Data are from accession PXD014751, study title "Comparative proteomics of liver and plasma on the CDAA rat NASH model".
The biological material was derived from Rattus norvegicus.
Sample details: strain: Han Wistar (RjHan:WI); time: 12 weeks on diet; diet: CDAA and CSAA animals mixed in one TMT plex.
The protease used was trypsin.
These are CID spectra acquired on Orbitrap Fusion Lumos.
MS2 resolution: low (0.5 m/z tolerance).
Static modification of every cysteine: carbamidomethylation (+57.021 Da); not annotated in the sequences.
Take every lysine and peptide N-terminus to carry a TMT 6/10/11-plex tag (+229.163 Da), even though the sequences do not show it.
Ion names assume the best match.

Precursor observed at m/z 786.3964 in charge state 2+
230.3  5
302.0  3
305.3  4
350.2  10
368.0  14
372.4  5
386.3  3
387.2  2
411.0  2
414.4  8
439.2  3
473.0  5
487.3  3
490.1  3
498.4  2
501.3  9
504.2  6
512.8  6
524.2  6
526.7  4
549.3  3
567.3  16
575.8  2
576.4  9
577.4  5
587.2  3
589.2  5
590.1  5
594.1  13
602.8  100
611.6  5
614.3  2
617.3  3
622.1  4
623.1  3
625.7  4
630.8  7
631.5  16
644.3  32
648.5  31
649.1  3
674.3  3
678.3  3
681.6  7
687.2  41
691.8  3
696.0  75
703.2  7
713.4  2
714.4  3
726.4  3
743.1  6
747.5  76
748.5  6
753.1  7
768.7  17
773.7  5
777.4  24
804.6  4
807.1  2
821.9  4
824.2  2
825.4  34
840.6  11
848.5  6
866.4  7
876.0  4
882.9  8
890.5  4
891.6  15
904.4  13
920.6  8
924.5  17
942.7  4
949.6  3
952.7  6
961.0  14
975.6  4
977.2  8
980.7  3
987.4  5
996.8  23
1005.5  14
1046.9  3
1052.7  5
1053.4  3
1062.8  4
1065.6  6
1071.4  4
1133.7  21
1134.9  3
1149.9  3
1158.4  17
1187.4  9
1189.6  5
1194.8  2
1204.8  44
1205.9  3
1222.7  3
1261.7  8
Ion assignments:
368.0	y3 +GEY
439.2	y4 +A
567.3	y5 +Q
825.4	y8 +GSN
924.5	y9 +V
1158.4	y11 +SF
414.4	b2 +AI
501.3	b3 +S
648.5	b4 +F
747.5	b5 +V
804.6	b6 +G
891.6	b7 +S
1005.5	b8 +N
1133.7	b9 +Q
1204.8	b10 +A
1261.7	b11 +G
350.2	y3-H2O
549.3	y5-H2O
631.5	b4-NH3
386.3	a2
777.4	p-H2O^2
748.5	b5 13C
1205.9	b10 13C
Best match: AISFVGSNQAGEY (99%)
Mods: only the fixed ones | Formula: C67[13C]4H107N16[15N]O23 | Matched intensity: 38% | Backbone bonds with an ion: 10 of 12 | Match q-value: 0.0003 | Protein match: Methylmalonate-semialdehyde/malonate-semialdehyde dehydrogenase [acylating], mitochondrial (Aldh6a1, Q02253) | Taxon: Rattus norvegicus | Observed mass: 1570.778 Da | Cleavage: one end was not made by the enzyme | Stretches of unproven order: A1-I2, E12-Y13